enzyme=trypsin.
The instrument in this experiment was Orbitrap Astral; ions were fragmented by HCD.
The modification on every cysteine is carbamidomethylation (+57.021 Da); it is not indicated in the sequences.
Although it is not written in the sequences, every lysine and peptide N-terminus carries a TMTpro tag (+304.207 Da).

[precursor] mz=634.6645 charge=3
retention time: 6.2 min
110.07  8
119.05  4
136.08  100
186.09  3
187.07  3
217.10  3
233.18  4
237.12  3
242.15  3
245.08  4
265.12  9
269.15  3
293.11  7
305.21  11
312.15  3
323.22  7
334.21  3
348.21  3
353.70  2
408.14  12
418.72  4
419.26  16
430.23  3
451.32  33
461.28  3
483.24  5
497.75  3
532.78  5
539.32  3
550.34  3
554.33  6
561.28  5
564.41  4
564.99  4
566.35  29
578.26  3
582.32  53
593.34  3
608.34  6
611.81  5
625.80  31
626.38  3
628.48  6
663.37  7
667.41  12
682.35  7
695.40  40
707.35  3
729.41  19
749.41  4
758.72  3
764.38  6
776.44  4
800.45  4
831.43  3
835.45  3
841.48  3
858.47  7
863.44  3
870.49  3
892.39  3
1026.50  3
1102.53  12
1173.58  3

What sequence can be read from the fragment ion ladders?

For the precursor at m/z 634.6645 in charge state 3+, the neutral mass is 1900.972 Da.

Series: y; read from: C-terminus; start: water plus a proton (19.018):
y1 451.32: +432.30 = K(+304.21)
y2 566.35: +115.03 = D
y3 729.41: +163.06 = Y
y4 800.45: +71.04 = A
How far from the last y ion to MH+? 1101.53 = a gap, left open

From the N-terminus, the b series, with one proton (1.007) as its origin:
b1 419.26: +418.25 = N with the terminal +304.21
b2 582.32: +163.06 = Y
b3 695.40: +113.08 = L/I
b4 858.47: +163.07 = Y
b6 1102.53: +244.06 = a gap consistent with D + E
b7 1173.58: +71.05 = A
Delta (MH+ - H2O - last b): 710.39 = a gap, left open

So far the sequence reads NYLY[244.06]AYDK, with masses in place of the unread parts. Each L may be isoleucine.

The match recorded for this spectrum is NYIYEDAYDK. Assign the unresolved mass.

The gap of 244.06 is ED, calculated 244.070.
Total: 1900.970 Da calculated, 1900.972 Da from the precursor.

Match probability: 99%
Peak labels:
mz,ion
136.08,imm(Y)
187.07,int DA
245.08,int ED
265.12,int YE-CO
293.11,int YE
305.21,tag ion
408.14,int YED
419.26,b1
451.32,y1
554.33,a2
566.35,y2
582.32,b2
667.41,a3
695.40,b3
729.41,y3
800.45,y4
858.47,b4
1026.50,y6-H2O
1102.53,b6
1173.58,b7